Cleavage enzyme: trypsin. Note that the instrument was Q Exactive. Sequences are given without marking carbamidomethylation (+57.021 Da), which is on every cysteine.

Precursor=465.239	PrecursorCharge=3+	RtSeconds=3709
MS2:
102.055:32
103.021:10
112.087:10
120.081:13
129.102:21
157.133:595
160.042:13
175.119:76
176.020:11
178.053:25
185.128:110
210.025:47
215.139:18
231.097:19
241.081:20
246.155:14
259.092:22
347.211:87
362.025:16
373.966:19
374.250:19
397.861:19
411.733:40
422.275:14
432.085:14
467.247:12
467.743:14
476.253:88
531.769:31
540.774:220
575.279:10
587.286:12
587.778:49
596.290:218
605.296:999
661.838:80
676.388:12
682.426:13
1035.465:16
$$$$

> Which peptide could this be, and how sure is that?
AIEEEEYRKAR (near certain)

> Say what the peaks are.
605.296 = y9^2; 157.133 = a2; 540.774 = y8^2; 596.290 = y9-18^2; 185.128 = b2; 476.253 = y7^2; 347.211 = y5^2; 661.838 = y10^2; 175.119 = y1; 411.733 = y6^2; 102.055 = imm E; 531.769 = y8-18^2; 259.092 = EE internal; 241.081 = EE-18 internal; 231.097 = EE-28 internal; 374.250 = y3; 467.743 = y7-17^2; 246.155 = y2; 467.247 = y7-18^2; 676.388 = y5-17; 112.087 = imm R-17

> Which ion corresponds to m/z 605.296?
m/z 605.296 = y9^2; the last 9 residues (EEEEYRKAR), charge 2+.

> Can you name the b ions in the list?
b2.

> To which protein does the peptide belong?
Ribonuclease Z, chloroplastic (LOC104210754, A0A1U7UZ54, Nicotiana sylvestris), residues 65 to 75 (other genes whose proteins hold it: 1).

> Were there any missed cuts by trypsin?
The missed-cleavage count is 2, with no cut after R8 and K9.